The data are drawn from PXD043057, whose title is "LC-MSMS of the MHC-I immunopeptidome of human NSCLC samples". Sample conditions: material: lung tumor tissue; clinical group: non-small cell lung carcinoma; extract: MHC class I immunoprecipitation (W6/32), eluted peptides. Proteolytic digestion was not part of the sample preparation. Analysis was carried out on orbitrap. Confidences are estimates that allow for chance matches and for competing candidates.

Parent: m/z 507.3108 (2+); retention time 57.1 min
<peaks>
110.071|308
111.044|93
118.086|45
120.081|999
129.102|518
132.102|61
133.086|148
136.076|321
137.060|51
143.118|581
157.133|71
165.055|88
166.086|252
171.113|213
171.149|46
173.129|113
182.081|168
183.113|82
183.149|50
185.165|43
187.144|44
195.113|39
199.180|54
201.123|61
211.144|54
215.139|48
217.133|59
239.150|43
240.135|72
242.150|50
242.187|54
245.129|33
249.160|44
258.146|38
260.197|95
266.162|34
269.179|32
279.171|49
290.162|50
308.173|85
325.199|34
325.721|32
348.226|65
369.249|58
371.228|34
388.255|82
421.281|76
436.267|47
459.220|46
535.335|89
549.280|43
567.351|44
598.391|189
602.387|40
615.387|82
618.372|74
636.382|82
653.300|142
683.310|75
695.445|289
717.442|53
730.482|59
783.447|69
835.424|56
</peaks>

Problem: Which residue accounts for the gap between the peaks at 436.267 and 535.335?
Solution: Gap 99.068: valine (V), residue mass 99.068.

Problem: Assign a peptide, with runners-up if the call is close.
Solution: GLHKVTVLF
Assignment confidence: 99%

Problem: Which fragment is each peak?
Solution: H immonium at 110.071; F immonium at 120.081; a2+ at 143.118; y1+ at 166.086; b2+ at 171.113; int VT-CO at 173.129; int VT-H2O at 183.113; int VT at 201.123; int HK at 266.162; y2+ at 279.171; b3-H2O+ at 290.162; b3+ at 308.173; b4+ at 436.267; b5+ at 535.335; b6-H2O+ at 618.372; b6+ at 636.382; b7-H2O+ at 717.442

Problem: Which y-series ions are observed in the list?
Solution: y1 and y2.